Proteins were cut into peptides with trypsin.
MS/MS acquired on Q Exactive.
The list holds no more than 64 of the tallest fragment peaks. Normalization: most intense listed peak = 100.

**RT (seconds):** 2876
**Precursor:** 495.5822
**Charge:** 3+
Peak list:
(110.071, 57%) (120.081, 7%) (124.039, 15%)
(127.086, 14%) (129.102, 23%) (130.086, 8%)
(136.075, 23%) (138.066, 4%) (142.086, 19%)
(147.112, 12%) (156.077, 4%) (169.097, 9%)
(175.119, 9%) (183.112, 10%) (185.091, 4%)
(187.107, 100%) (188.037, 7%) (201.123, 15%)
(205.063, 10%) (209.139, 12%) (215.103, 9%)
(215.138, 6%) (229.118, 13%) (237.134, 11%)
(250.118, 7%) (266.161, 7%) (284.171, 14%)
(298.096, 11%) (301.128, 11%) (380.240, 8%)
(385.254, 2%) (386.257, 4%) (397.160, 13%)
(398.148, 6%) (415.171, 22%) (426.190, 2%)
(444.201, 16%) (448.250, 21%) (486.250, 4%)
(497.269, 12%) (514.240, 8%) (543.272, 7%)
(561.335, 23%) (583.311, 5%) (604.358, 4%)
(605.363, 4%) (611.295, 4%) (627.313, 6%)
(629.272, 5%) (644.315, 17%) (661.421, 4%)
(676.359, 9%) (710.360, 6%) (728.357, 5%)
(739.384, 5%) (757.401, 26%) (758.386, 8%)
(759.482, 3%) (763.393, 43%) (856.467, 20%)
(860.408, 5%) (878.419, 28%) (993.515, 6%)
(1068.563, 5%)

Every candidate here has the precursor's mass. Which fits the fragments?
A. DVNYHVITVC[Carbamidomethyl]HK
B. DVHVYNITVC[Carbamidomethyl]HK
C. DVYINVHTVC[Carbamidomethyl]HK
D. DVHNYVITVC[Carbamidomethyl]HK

Answer: A
A count of matched b and y ions gives 11 for A, 7 for B, 6 for C and 9 for D.

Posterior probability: 99%
Annotation:
| m/z | ion |
|---|---|
| 110.071 | H immonium |
| 129.102 | y1-H2O |
| 130.086 | y1-NH3 |
| 136.075 | Y immonium |
| 147.112 | y1 |
| 183.112 | int. TV-H2O |
| 187.107 | a2 |
| 201.123 | int. TV |
| 209.139 | int. HV-CO |
| 215.103 | b2 |
| 215.138 | int. IT |
| 237.134 | int. HV |
| 266.161 | y2-H2O |
| 284.171 | y2 |
| 298.096 | int. C[Carbamidomethyl]H |
| 301.128 | int. YH |
| 415.171 | int. NYH |
| 426.190 | y3-H2O |
| 444.201 | y3 |
| 497.269 | y8²⁺ |
| 514.240 | int. VNYH |
| 543.272 | y4 |
| 627.313 | y10-NH3²⁺ |
| 629.272 | b5 |
| 644.315 | y5 |
| 676.359 | y11-H2O²⁺ |
| 739.384 | y6-H2O |
| 757.401 | y6 |
| 856.467 | y7 |
| 993.515 | y8 |